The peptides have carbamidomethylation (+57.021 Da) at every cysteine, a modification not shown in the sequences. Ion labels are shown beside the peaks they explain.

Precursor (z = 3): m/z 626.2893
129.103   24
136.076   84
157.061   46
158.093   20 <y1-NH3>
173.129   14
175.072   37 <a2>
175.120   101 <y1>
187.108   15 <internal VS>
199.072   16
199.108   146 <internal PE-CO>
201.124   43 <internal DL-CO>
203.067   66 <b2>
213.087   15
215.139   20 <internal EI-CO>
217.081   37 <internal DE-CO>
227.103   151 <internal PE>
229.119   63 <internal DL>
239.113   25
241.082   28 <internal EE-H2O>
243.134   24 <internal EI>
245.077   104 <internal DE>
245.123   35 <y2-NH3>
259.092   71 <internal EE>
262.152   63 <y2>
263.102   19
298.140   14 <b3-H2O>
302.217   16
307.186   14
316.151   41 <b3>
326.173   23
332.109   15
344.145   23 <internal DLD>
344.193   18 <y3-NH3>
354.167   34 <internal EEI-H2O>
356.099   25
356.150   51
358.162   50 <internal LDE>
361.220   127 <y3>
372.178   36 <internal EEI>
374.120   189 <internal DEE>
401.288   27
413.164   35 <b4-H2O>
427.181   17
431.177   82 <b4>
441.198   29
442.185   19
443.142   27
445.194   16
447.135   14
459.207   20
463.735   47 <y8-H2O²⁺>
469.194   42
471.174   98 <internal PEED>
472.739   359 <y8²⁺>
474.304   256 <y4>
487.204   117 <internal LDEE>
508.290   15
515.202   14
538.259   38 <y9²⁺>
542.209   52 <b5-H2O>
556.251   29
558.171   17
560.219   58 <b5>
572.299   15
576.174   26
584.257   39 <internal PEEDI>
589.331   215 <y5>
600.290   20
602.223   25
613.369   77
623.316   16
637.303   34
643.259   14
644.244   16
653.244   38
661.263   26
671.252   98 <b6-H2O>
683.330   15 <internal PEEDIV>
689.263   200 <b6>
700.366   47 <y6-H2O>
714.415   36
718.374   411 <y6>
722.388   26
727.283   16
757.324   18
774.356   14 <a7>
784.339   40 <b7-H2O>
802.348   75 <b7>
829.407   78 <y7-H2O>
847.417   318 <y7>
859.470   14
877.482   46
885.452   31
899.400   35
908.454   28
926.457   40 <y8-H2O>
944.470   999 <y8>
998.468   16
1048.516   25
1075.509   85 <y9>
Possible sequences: {"SDLDEEIMPEEDIVSR": 0.99}
Mods: none
Molecular formula: C77H125N19O33S
Calculated mass: 1875.8408 Da
Error: +2.8 ppm
Intensity explained: 81%
Backbone bonds with an ion: 14 of 15
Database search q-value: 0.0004
Observed mass: 1875.846 Da
Order taken from the database: S1-D2

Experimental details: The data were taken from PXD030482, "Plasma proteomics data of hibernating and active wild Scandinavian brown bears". Sample source (organism): Ursus arctos arctos. Cleavage enzyme: trypsin. Recorded with HCD fragmentation (instrument: Q Exactive HF).